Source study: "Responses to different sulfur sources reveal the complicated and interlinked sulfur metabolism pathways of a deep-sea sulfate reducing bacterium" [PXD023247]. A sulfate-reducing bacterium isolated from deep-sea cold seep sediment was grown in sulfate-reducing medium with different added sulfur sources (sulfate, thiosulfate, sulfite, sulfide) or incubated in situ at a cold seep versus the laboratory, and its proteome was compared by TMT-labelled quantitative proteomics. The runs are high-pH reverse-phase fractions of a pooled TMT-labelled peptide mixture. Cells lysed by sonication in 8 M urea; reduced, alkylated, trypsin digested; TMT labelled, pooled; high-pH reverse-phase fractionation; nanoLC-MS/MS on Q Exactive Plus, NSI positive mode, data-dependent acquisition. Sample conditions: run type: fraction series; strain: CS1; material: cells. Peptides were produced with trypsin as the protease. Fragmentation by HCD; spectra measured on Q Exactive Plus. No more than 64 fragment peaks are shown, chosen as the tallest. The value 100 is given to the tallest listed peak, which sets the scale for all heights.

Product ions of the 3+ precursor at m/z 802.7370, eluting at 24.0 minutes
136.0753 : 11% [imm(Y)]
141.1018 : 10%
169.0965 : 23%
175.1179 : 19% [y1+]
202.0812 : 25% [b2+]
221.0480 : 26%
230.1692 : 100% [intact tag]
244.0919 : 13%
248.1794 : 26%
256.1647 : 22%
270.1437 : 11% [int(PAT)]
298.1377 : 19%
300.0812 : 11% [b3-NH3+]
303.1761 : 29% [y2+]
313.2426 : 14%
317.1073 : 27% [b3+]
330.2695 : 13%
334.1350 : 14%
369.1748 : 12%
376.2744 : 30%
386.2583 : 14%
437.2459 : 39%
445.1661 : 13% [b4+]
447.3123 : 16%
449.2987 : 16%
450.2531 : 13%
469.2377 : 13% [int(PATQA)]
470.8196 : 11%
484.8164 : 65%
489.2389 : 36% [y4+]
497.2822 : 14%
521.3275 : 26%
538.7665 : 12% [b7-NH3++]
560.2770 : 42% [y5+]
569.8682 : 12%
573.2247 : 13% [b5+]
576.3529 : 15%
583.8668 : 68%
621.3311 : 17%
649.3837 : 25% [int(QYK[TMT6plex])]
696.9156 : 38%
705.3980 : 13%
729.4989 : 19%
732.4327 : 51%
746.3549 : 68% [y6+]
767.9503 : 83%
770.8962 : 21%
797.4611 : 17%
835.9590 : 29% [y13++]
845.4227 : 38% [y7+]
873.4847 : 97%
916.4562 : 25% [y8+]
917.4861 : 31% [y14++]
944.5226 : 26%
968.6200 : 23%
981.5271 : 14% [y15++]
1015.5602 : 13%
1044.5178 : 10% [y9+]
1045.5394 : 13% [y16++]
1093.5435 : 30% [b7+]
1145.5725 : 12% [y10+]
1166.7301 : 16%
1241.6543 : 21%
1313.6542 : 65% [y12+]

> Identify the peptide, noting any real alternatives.
SNDQQYK[TMT6plex]PATQAVWAGEQR
Posterior probability: 99%

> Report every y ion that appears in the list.
y1, y2, y4, y5, y6, y7, y8, y9, y10, y12, y13, y14, y15 and y16.

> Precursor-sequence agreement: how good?
The m/z should be 802.7382 in theory, so the error is -1.5 ppm.

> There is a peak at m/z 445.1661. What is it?
The ion observed at m/z 445.1661 is b4+. It represents the first 4 residues (SNDQ), charge 1+.